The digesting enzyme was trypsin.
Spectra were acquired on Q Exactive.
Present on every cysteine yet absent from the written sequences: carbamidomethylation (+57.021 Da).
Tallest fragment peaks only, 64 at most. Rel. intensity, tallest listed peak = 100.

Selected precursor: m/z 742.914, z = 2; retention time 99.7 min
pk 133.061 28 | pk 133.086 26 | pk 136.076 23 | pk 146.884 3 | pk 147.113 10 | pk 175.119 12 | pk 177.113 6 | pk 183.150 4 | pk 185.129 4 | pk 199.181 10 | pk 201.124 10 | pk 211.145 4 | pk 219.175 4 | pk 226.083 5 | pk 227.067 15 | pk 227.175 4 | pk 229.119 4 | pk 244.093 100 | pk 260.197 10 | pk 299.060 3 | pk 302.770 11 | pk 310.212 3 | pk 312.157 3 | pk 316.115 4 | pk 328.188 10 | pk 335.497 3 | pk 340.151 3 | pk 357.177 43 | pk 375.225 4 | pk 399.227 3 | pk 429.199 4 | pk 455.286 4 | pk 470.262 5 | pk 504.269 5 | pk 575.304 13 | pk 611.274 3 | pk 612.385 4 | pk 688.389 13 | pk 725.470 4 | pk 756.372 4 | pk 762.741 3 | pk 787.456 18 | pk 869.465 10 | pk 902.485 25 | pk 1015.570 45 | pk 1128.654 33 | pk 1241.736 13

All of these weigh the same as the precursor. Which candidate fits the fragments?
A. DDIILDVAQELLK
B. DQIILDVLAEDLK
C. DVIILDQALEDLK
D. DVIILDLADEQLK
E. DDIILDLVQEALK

B: DQIILDVLAEDLK. Looking at matched b and y ions, we get 2 for A, 14 for B, 6 for C, 3 for D and 2 for E.

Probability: 0.99
Fragment annotation: 147.11 y1 | 185.13 internal-LA | 199.18 internal-II-CO | 201.12 internal-LD-CO | 226.08 b2-H2O | 227.07 b2-NH3 | 227.18 internal-II | 229.12 internal-LD | 244.09 b2 | 260.20 y2 | 316.12 internal-AED | 328.19 internal-LDV | 340.15 b3-NH3 | 357.18 b3 | 375.23 y3 | 399.23 internal-DVLA | 429.20 internal-LAED | 455.29 internal-IILD | 470.26 b4 | 504.27 y4 | 575.30 y5 | 688.39 y6 | 787.46 y7 | 902.49 y8 | 1015.57 y9 | 1128.65 y10 | 1241.74 y11